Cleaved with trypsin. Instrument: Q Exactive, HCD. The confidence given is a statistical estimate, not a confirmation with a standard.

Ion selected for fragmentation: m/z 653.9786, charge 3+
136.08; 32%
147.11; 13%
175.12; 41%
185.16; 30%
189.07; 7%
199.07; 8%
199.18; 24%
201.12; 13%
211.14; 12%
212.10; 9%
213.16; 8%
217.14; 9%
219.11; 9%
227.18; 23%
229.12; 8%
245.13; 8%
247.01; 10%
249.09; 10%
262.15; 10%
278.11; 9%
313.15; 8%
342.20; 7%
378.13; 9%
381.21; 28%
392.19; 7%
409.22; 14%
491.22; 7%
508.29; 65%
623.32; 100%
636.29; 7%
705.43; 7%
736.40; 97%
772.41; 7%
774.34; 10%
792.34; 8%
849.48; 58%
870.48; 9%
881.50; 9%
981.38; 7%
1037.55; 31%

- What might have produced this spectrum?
  M[Oxidation]TELETAMGMIIDVFSR
Chance of being right: 0.99

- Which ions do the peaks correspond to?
  175.12 -> y1, 262.15 -> y2, 409.22 -> y3, 508.29 -> y4, 623.32 -> y5, 736.40 -> y6, 849.48 -> y7, 1037.55 -> y9, 249.09 -> b2, 378.13 -> b3, 491.22 -> b4, 792.34 -> b7, 245.13 -> y2-17, 392.19 -> y3-17, 774.34 -> b7-18, 189.07 -> int MG, 199.18 -> int II-28, 201.12 -> int ID-28, 227.18 -> int II, 229.12 -> int ID, 342.20 -> int IID

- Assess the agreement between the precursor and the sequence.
  With a calculated m/z of 653.9790, the error comes to -0.6 ppm.

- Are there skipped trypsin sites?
  None.

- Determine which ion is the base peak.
  m/z 623.32 is labelled y5, which refers to the last 5 residues (DVFSR), charge 1+.

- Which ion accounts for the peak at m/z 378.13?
  The signal at m/z 378.13 corresponds to b3, namely the first 3 residues (MTE), charge 1+.